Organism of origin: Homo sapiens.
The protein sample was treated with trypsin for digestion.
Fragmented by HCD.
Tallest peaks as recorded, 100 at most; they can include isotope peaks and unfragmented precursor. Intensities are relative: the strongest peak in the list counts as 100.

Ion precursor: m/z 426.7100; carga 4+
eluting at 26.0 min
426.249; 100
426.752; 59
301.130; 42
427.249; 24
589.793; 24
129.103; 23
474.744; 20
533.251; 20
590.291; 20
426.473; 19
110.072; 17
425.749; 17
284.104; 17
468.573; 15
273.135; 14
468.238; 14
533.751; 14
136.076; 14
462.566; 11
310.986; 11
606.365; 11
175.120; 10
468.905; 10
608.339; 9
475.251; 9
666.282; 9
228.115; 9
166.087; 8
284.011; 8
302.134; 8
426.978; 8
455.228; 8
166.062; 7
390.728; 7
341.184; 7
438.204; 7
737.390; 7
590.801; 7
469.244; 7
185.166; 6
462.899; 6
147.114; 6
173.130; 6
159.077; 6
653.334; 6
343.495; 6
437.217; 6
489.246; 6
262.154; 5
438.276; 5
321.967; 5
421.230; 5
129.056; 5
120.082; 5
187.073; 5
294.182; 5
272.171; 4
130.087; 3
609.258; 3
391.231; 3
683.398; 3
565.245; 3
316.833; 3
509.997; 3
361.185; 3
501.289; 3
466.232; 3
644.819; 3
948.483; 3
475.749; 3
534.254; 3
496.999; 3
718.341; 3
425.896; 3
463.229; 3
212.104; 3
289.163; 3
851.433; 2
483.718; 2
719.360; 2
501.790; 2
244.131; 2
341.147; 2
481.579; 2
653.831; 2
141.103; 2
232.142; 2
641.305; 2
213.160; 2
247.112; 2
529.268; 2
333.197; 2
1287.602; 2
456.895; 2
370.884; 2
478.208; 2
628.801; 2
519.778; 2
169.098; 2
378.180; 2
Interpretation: YHPDKNPNEGEKFK as its M+1 isotope
Confidence: 90%
Alternatives: none
Molecular formula: C76H111N21O24
Monoisotopic mass: 1701.8111 Da
Bonds covered: 9 of 13
Taxon: Homo sapiens
Neutral mass: 1702.811 Da (M+1 peak)
Order taken from the database: Y1-H2, D4-K5, G10-K12
Explained peaks: 110.072 is immonium H, 120.082 is immonium F, 129.103 is y1-H2O, 130.087 is y1-NH3, 136.076 is immonium Y, 147.114 is y1, 273.135 is a2, 294.182 is y2, 301.130 is b2, 302.134 is b2 iso1, 316.833 is y8+++, 341.147 is internal PNE, 341.184 is internal PDK, 378.180 is b6++, 455.228 is internal PDKN, 466.232 is y8-NH3++, 468.238 is y12+++, 468.573 is y12+++ iso1, 468.905 is y12+++ iso2, 474.744 is y8++, 483.718 is b8++, 608.339 is y5, 641.305 is b5, 644.819 is y11-NH3++, 653.334 is y11++, 653.831 is y11++ iso1, 737.390 is y6, 851.433 is y7, 948.483 is y8